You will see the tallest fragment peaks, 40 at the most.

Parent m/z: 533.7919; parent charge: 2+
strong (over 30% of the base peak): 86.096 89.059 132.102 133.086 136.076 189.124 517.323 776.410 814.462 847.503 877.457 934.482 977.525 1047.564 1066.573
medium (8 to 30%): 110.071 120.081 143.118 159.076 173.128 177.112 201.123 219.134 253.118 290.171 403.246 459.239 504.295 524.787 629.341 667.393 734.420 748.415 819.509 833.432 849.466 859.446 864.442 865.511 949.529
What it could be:
- ILFHGVFYA 0.75
- SLFNTTLTGL 0.05
The fragments do not clearly separate these candidates.
Assigned peaks (best match):
| m/z | ion |
|---|---|
| 253.118 | y2 |
| 667.393 | b6 |
| 814.462 | b7 |
| 977.525 | b8 |
| 949.529 | a8 |
| 524.787 | prec-H2O++ |
| 1066.573 | prec |
| 86.096 | immonium L/I |
| 110.071 | immonium H |
| 120.081 | immonium F |
| 136.076 | immonium Y |

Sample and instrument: Sample: Homo sapiens. The study characterises the HLA class I immunopeptidome of an Ewing sarcoma cell line expressing HLA-A*02:01 to find presented epitopes of the tumour-associated antigen LOXHD1. Cells were analysed before and after interferon gamma exposure, and the eluted peptides were fractionated into pools before LC-MS. Conditions of this sample: run type: fraction series; strain: SK-N-MC expressing HLA-A*02:01; material: cells; health: Ewing sarcoma; treatment: untreated; extract: HLA class I peptides (bb7.2 immunoprecipitation); fraction: 1. Proteolytic digestion was not part of the sample preparation. The instrument was Orbitrap Fusion.